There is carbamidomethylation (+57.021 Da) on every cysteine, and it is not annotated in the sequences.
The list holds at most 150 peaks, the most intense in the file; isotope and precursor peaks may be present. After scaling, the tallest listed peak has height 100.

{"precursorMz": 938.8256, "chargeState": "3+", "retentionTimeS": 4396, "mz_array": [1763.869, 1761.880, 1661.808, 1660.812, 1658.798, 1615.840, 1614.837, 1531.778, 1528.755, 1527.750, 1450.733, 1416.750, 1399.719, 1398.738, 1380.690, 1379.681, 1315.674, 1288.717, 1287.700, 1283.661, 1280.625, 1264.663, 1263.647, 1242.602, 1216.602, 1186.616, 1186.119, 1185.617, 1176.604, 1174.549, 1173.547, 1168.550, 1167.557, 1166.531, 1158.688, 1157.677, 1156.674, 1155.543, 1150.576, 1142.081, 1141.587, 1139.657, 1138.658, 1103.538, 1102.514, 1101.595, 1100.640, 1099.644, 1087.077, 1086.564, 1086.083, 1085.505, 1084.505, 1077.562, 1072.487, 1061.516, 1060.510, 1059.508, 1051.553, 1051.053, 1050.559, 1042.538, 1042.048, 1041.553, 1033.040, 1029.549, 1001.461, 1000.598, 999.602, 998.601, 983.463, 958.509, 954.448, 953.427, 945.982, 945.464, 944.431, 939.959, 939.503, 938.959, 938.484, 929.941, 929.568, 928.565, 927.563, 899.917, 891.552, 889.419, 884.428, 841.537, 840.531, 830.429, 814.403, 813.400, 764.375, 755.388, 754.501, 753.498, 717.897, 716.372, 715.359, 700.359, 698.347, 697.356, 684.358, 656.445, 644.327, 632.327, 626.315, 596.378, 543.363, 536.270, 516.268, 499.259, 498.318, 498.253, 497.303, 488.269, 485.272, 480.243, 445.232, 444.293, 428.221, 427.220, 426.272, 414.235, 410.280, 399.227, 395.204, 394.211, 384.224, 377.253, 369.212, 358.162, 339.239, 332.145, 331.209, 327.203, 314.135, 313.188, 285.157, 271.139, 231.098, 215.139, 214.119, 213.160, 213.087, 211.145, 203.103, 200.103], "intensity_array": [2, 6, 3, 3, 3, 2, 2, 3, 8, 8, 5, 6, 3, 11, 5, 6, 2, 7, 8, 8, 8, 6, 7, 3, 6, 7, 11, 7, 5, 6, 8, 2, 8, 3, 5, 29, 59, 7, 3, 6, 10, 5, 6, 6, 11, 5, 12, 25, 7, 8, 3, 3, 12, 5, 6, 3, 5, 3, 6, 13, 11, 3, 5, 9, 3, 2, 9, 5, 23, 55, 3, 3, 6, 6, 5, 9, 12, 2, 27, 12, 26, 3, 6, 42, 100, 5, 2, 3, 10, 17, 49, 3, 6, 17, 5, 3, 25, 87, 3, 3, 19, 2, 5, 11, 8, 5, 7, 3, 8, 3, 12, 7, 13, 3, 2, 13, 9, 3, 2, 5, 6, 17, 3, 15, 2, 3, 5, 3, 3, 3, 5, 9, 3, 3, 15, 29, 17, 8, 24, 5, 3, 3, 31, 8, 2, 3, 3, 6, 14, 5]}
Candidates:
1. TETLAQAPLKTEDEMGTASSPIVLGVR - 99%
Elemental formula: C120H204N32O43S
Theoretical neutral mass: 2813.4481 Da
Mass error: +2.4 ppm
Bond coverage: 21 of 26
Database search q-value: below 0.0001
Order not fixed by the main ion series: T1-E2, P8-K10, G25-R27
Peak assignments: 200.10: internal AQ; 203.10: a2; 211.15: internal PL; 213.09: b2-H2O; 213.16: internal IV; 215.14: internal TL; 231.10: b2; 271.14: internal AQA; 313.19: internal LAQ; 314.14: b3-H2O; 331.21: y3; 332.15: b3; 339.24: internal PLK; 377.25: y7 2+; 384.22: internal LAQA; 410.28: internal APLK; 414.24: internal TLAQ; 427.22: b4-H2O; 428.22: b4-H2O isotope; 444.29: y4; 445.23: b4; 488.27: a5; 498.25: b5-H2O; 499.26: b5-H2O isotope; 516.27: b5; 543.36: y5; 626.32: b6-H2O; 644.33: b6; 656.45: y6; 684.36: internal PLKTED; 697.36: b7-H2O; 698.35: b7-NH3; 700.36: y14-NH3 2+; 715.36: b7; 753.50: y7; 754.50: y7 isotope; 755.39: b14-H2O 2+; 764.38: b14 2+; 840.53: y8; 841.54: y8 isotope; 899.92: b17-H2O 2+; 927.56: y9; 928.57: y9 isotope; 929.57: y9 2nd isotope; 998.60: y10; 999.60: y10 isotope; 1000.60: y10 2nd isotope; 1041.55: y20-H2O 2+; 1042.05: y20-H2O 2+ isotope; 1050.56: y20 2+; 1051.05: y20 2+ isotope; 1051.55: y20 2+ 2nd isotope; 1077.56: y21-NH3 2+; 1086.08: y21 2+; 1099.64: y11; 1100.64: y11 isotope; 1138.66: y12-H2O; 1139.66: y12-H2O isotope; 1141.59: y22-NH3 2+; 1142.08: y22-NH3 2+ isotope; 1156.67: y12; 1157.68: y12 isotope; 1158.69: y12 2nd isotope; 1176.60: y23-H2O 2+; 1185.62: y23 2+; 1186.12: y23 2+ isotope; 1186.62: y23 2+ 2nd isotope; 1283.66: b12; 1287.70: y13; 1399.72: y14-NH3; 1416.75: y14; 1527.75: b14; 1528.76: b14 isotope; 1531.78: y15; 1658.80: b15; 1660.81: y16; 1661.81: y16 isotope; 1761.88: y17

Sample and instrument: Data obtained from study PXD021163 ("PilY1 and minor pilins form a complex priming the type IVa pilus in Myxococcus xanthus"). Source species: Myxococcus xanthus DK 1622. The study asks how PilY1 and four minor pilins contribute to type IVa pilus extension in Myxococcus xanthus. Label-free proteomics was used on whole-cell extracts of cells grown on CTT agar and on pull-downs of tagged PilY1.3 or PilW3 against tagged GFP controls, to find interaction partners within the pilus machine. Sample conditions: strain: DK1622 derivative. Peptides were generated by digestion with trypsin. Data were collected on Q Exactive.